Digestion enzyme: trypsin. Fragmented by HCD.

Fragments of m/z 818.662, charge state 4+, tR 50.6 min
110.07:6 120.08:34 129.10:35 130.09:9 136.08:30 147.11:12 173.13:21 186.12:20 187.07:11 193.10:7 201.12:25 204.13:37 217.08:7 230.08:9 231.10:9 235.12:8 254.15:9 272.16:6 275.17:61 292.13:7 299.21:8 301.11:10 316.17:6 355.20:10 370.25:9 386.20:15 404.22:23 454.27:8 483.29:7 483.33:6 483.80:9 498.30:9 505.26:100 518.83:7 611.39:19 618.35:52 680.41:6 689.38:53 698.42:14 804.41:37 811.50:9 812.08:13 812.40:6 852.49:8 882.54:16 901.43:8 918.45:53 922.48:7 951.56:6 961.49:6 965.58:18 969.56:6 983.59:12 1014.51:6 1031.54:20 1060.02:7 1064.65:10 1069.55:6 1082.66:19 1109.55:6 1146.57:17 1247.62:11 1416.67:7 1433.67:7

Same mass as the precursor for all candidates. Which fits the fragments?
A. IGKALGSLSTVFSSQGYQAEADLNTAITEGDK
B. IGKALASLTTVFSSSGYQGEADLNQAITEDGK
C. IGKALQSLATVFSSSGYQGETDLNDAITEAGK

C, which is IGKALQSLATVFSSSGYQGETDLNDAITEAGK. The matched b and y ions number 5 for A, 5 for B and 22 for C.

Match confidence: 99%
Annotation:
- 120.08: imm(F)
- 129.10: y1-18
- 130.09: y1-17
- 136.08: imm(Y)
- 147.11: y1
- 173.13: int SL-28
- 186.12: y2-18
- 187.07: int GE
- 201.12: int SL
- 204.13: y2
- 217.08: int TD
- 230.08: int ND
- 231.10: int ET
- 254.15: int SLA-18
- 272.16: int SLA
- 275.17: y3
- 292.13: int YQ
- 299.21: b3
- 301.11: int NDA
- 370.25: b4
- 386.20: y4-18
- 404.22: y4
- 483.29: b10-18^2
- 483.33: b5
- 505.26: y5
- 611.39: b6
- 618.35: y6
- 680.41: b7-18
- 689.38: y7
- 698.42: b7
- 804.41: y8
- 811.50: b8
- 882.54: b9
- 901.43: y9-17
- 918.45: y9
- 965.58: b10-18
- 983.59: b10
- 1014.51: y10-17
- 1031.54: y10
- 1064.65: b11-18
- 1082.66: b11
- 1146.57: y11
- 1247.62: y12
- 1433.67: y14